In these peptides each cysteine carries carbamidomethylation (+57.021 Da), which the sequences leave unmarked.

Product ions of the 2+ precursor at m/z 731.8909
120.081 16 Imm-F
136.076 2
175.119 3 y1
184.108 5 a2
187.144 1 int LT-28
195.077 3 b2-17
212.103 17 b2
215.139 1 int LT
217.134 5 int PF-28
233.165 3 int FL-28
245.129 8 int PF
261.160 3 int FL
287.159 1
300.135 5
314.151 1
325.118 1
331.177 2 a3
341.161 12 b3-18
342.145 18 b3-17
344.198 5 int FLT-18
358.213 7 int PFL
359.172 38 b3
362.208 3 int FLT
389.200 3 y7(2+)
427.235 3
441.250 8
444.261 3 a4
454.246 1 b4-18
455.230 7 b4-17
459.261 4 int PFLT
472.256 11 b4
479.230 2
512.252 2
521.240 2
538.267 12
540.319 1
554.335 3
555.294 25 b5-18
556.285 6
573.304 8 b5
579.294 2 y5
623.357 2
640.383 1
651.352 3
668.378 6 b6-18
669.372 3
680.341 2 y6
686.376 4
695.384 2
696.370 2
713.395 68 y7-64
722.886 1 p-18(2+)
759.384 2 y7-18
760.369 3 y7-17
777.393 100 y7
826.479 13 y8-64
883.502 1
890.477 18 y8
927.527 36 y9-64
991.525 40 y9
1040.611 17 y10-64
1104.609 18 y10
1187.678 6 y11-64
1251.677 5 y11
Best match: NPFLTIPTSVM(+15.99)AR 99%
Modifications: oxidation on M11 | Error: +1.5 ppm | Cleavages seen: 8 of 12 | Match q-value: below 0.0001 | Measured neutral mass: 1461.767 Da

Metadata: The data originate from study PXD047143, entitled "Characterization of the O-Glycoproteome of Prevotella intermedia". Species of origin: Prevotella intermedia ATCC 25611 = DSM 20706. The sample: strain: ATCC 25611. The sample was digested using trypsin. Note that the instrument was Orbitrap Fusion Lumos.